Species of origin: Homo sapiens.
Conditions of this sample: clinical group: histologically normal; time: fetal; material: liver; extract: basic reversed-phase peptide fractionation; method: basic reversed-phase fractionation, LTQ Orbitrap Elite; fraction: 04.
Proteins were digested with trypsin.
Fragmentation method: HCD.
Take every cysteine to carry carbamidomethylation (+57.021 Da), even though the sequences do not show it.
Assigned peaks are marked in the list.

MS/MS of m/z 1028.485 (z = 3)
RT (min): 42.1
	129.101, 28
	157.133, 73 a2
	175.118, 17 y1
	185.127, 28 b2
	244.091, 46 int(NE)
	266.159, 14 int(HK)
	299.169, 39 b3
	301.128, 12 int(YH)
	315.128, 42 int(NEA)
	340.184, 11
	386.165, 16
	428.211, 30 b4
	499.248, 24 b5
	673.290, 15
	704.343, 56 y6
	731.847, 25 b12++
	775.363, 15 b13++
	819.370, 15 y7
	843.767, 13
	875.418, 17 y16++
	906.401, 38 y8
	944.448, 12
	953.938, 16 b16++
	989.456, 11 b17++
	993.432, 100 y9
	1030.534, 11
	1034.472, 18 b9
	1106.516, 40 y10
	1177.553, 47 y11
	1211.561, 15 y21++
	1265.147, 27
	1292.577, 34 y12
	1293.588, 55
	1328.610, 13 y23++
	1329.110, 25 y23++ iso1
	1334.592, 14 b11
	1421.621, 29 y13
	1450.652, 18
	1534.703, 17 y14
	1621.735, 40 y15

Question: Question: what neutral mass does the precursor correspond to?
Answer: 3082.433 Da, found by subtracting 1.00728 from the m/z and multiplying the difference by 3.

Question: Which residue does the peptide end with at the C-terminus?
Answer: Arginine, i.e. R.

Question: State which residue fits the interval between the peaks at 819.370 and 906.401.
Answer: The step is 87.031; serine (S) has residue mass 87.032 and matches it.

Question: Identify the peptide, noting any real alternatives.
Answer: AINEAYKEDYHKSLEDALSSDTSGHFR
Reliability: very high, 99%
Lower-ranked matches: none

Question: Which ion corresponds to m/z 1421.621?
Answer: m/z 1421.621, ion y13, the last 13 residues (EDALSSDTSGHFR), charge 1+.

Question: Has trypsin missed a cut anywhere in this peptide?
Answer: 2, located after K7 and K12.

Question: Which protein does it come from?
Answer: Annexin A6 (ANXA6, P08133), residues 472 to 498.

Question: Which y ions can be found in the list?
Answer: y1, y6, y7, y8, y9, y10, y11, y12, y13, y14, y15, y16, y21 and y23.